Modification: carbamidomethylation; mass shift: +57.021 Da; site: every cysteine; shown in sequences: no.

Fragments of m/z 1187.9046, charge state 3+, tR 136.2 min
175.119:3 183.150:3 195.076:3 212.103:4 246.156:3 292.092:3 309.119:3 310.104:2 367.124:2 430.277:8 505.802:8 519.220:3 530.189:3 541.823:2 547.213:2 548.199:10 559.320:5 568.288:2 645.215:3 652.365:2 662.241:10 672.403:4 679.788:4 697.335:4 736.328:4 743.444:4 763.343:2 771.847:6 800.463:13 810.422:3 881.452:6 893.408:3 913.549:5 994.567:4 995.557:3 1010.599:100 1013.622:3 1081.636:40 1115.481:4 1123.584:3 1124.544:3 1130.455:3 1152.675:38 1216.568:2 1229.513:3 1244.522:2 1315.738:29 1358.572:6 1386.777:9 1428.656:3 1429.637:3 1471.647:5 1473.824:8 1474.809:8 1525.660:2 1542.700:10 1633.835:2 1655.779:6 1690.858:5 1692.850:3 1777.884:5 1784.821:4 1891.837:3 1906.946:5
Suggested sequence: NPDGYDPAYHVELAIESGCSAYAAPLGAIEAIAR
Reliability: near certain, 99%
Other contenders: n/a
Modified residues: only the fixed ones | Molecular formula: C157H237N41O52S | Precursor error: +1.1 ppm | Share of listed intensity explained: 85% | Protein: fructose-bisphosphate aldolase (B9G79_07520, A0A1Z3N7L0) | Position in protein: 58-91 | Species: Bdellovibrio bacteriovorus | Residues the ladder does not order: N1-P2, D3-Y5, P7-H10, C19-S20, A31-I32
Labelled peaks:
175.119 3 y1
183.150 3 unassigned
195.076 3 b2-17
212.103 4 b2
246.156 3 y2
292.092 3 unassigned
309.119 3 b3-18
310.104 2 b3-17
367.124 2 b4-17
430.277 8 y4
505.802 8 y10^2
519.220 3 a5
530.189 3 b5-17
541.823 2 unassigned
547.213 2 b5
548.199 10 internal PDGYD
559.320 5 y5
568.288 2 internal PAYHV
645.215 3 b6-17
652.365 2 unassigned
662.241 10 b6
672.403 4 y6
679.788 4 b12^2
697.335 4 internal PAYHVE
736.328 4 b13^2
743.444 4 y7
763.343 2 b14-17^2
771.847 6 b14^2
800.463 13 y8
810.422 3 unassigned
881.452 6 unassigned
893.408 3 unassigned
913.549 5 y9
994.567 4 unassigned
995.557 3 unassigned
1010.599 100 y10
1013.622 3 unassigned
1081.636 40 y11
1115.481 4 b21-17^2
1123.584 3 unassigned
1124.544 3 unassigned
1130.455 3 b10
1152.675 38 y12
1216.568 2 unassigned
1229.513 3 b11
1244.522 2 unassigned
1315.738 29 y13
1358.572 6 b12
1386.777 9 y14
1428.656 3 unassigned
1429.637 3 unassigned
1471.647 5 b13
1473.824 8 unassigned
1474.809 8 unassigned
1525.660 2 b14-17
1542.700 10 b14
1633.835 2 y16
1655.779 6 b15
1690.858 5 y17
1692.850 3 unassigned
1777.884 5 y18
1784.821 4 b16
1891.837 3 unassigned
1906.946 5 y19

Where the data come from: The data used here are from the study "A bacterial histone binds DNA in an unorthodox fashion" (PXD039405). Experimental condition: organism: Bdellovibrio bacteriovorus; material: cells; extract: whole cell extract; method: Q Exactive, HCD, 120 min gradient. Digestion was done with trypsin. These are HCD spectra.